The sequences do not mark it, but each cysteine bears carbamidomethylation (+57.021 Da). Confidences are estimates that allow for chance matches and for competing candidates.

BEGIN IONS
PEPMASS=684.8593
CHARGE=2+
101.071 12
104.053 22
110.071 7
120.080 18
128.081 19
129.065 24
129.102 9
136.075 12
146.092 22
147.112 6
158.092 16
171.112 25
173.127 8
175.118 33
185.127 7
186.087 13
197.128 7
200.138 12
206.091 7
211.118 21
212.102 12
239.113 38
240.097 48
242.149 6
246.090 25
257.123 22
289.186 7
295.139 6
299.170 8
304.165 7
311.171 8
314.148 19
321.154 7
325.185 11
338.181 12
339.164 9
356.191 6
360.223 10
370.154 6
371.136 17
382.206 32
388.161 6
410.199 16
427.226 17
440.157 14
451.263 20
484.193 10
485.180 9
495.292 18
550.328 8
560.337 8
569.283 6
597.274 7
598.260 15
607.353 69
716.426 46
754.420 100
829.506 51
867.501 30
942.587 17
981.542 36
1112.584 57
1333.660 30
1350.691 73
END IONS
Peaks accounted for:
175.118  y1+ +R
338.181  y2+ +Y
451.263  y3+ +I
550.328  y4+ +V
607.353  y5+ +G
754.420  y6+ +F
867.501  y7+ +I
981.542  y8+ +N
1112.584  y9+ +M
257.123  b2+ +QQ
388.161  b3+ +M
158.092  y1-NH3+
321.154  y2-NH3+
239.113  b2-H2O+
240.097  b2-NH3+
370.154  b3-H2O+
371.136  b3-NH3+
484.193  b4-H2O+
485.180  b4-NH3+
597.274  b5-H2O+
598.260  b5-NH3+
101.071  a1+
246.090  int. MN
304.165  int. FGV
104.053  M immonium
120.080  F immonium
136.075  Y immonium
Match: QQMNIFGVIYR
Assignment confidence: high
Mods: none; Molecular formula: C62H97N17O16S; Calculated monoisotopic mass: 1367.7020 Da; Intensity explained: 52%; Bond coverage: 9 of 10; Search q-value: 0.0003; Protein match: Alpha-1,4 glucan phosphorylase (DASC09_044860, A0AAV5QRJ4); Position in protein: 614-624; Observed mass: 1367.704 Da

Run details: The digestion used trypsin. Note that the instrument was Q Exactive. Charge deconvolution was applied to those fragments whose charge was readable.